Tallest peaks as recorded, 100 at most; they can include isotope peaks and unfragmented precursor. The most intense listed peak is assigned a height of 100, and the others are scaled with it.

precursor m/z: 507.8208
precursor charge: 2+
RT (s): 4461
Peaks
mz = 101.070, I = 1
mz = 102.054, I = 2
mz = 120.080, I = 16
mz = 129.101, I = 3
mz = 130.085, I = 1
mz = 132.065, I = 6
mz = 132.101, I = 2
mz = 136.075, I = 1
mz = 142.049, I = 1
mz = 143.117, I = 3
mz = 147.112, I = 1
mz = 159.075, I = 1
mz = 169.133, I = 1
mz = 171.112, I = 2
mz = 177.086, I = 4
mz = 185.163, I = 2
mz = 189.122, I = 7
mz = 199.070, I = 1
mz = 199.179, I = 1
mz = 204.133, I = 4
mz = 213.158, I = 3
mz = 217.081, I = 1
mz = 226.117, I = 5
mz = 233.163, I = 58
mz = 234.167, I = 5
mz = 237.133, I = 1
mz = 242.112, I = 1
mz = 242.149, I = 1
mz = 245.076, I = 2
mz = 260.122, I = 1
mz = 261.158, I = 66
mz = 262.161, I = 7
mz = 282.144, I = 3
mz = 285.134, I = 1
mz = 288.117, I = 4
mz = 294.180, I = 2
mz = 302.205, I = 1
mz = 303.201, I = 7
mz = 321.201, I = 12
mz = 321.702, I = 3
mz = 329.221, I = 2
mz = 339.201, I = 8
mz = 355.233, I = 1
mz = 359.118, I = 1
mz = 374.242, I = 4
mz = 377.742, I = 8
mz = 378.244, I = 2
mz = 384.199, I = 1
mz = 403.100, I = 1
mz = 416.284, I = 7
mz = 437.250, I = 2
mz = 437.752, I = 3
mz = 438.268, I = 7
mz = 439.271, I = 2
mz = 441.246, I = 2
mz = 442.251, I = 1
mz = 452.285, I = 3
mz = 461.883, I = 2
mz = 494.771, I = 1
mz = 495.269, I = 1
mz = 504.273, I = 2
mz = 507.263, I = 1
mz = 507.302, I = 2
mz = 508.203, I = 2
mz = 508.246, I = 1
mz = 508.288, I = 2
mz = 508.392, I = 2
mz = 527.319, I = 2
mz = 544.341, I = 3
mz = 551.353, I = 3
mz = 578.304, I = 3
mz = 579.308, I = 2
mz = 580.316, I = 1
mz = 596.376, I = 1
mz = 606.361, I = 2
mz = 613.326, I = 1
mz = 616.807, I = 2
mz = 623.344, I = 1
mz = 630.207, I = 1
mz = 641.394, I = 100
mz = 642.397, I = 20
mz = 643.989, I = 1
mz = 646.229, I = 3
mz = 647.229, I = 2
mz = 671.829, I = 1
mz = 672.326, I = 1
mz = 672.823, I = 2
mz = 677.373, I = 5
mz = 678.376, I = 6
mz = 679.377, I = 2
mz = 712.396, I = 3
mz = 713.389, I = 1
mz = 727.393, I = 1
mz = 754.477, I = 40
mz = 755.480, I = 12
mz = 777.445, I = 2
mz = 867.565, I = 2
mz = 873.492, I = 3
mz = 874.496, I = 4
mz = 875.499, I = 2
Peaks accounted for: [(641.394, "b6"), (261.158, "b2"), (233.163, "a2"), (754.477, "y7"), (642.397, "b6 iso1"), (120.080, "immonium F"), (321.201, "y6++"), (755.480, "y7 iso1"), (377.742, "y7++"), (262.161, "b2 iso1"), (234.167, "a2 iso1"), (374.242, "b3"), (321.702, "y6++ iso1"), (143.117, "internal-GL-CO"), (544.341, "y5"), (867.565, "y8"), (171.112, "internal-GL"), (378.244, "y7++ iso1"), (527.319, "y5-NH3")]
Putative IDs: {"FIIPGLKLN": "very likely"}
Mods: none
Theoretical neutral mass: 1013.6274 Da
Explained intensity: 66%
Cleavages seen: 5 of 8
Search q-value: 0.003
Specificity: one end was not made by the enzyme
Residues the ladder does not order: G5-L6, K7-N9

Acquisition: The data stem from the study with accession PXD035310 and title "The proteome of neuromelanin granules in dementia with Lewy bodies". Sample: Homo sapiens. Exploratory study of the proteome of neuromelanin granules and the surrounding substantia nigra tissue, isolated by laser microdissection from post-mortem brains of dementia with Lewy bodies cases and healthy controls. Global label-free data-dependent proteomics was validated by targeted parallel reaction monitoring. The proteins underwent trypsin digestion. MS2 spectra: HCD, acquired on Orbitrap Fusion Lumos.